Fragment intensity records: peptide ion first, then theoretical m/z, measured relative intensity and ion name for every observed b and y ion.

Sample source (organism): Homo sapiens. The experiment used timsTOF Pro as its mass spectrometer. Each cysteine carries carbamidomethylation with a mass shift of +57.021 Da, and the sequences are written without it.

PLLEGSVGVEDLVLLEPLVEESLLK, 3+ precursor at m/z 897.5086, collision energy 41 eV
'578.83': 100.0 <y10++>;
'514.31': 73.9 <y9++>;
'597.32': 72.7 <b6>;
'817.47': 66.3 <y7>;
'1027.60': 57.6 <y9>;
'589.36': 52.3 <y5>;
'718.40': 47.7 <y6>;
'460.31': 44.8 <y4>;
'753.41': 43.0 <b8>;
'852.48': 40.7 <b9>;
'696.39': 39.0 <b7>;
'1096.55': 37.8 <b11>;
'1308.70': 36.1 <b13>;
'1209.64': 30.8 <b12>;
'1382.81': 30.8 <y12>;
'930.55': 24.4 <y8>;
'1156.65': 22.1 <y10>;
'1269.73': 13.4 <y11>

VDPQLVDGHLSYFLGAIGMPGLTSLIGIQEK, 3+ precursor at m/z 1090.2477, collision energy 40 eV
'628.37': 100.0 <y12++>;
'941.99': 62.7 <b18++>;
'722.40': 61.3 <y14++>;
'814.46': 51.0 <y16++>;
'856.94': 45.6 <b16++>;
'551.33': 45.1 <y10++>;
'1007.51': 44.1 <b19++>;
'652.37': 41.7 <b6>;
'800.49': 41.7 <y7>;
'404.21': 40.2 <y3>;
'767.39': 38.7 <b7>;
'553.30': 38.2 <b5>;
'1235.13': 37.7 <b24++>;
'1309.19': 31.4 <y25++>;
'1255.73': 29.9 <y12>;
'1158.67': 28.4 <y11>;
'1358.72': 28.4 <y26++>;
'1141.09': 26.5 <b22++>;
'574.32': 25.5 <y5>;
'821.42': 24.5 <b15++>;
'887.52': 22.1 <y8>;
'1291.67': 18.6 <b25++>;
'1101.65': 14.2 <y10>

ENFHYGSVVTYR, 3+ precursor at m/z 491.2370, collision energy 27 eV
'439.23': 100.0 <y3>;
'541.27': 90.4 <y9++>;
'637.37': 64.6 <y5>;
'781.42': 50.9 <y7>;
'934.41': 47.9 <b8>;
'538.30': 38.3 <y4>;
'835.34': 6.6 <b7>;
'944.48': 5.4 <y8>